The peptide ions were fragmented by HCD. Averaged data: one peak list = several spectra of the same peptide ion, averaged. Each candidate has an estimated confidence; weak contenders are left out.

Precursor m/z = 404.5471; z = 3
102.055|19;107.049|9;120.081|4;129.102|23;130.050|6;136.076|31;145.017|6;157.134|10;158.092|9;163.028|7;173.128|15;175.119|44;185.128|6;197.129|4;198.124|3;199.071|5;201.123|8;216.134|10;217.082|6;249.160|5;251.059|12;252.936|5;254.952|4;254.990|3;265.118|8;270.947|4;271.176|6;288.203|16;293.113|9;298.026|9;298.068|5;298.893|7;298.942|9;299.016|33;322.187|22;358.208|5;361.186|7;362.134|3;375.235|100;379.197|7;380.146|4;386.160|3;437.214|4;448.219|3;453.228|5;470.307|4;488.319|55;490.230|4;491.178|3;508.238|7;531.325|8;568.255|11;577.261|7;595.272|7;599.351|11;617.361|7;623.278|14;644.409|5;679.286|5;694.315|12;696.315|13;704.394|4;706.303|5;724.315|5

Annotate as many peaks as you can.
y1 +R at 175.12; y2 +L at 288.20; y3 +S at 375.24; y4 +L at 488.32; y5 +E at 617.36; y6 +S at 704.39; b2 +SK at 216.13; b3 +Y at 379.20; b4 +E at 508.24; b5 +S at 595.27; b6 +E at 724.32; y1-NH3 at 158.09; y2-NH3 at 271.18; y3-NH3 at 358.21; y4-H2O at 470.31; y5-H2O at 599.35; b2-H2O at 198.12; b3-H2O at 361.19; b4-H2O at 490.23; b5-H2O at 577.26; b6-H2O at 706.30; a6 at 696.32; int. LS-CO at 173.13; int. ES-H2O at 199.07; int. LS at 201.12; int. ES at 217.08; int. YE-CO at 265.12; int. YE at 293.11; int. YES-H2O at 362.13; int. YES at 380.15; immonium E at 102.06; immonium Y at 136.08

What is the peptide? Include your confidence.
SKYESELSLR (prob. 98%)

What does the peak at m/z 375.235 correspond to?
The ion y3 gives the peak at m/z 375.235; it corresponds to the last 3 residues (SLR), charge 1+.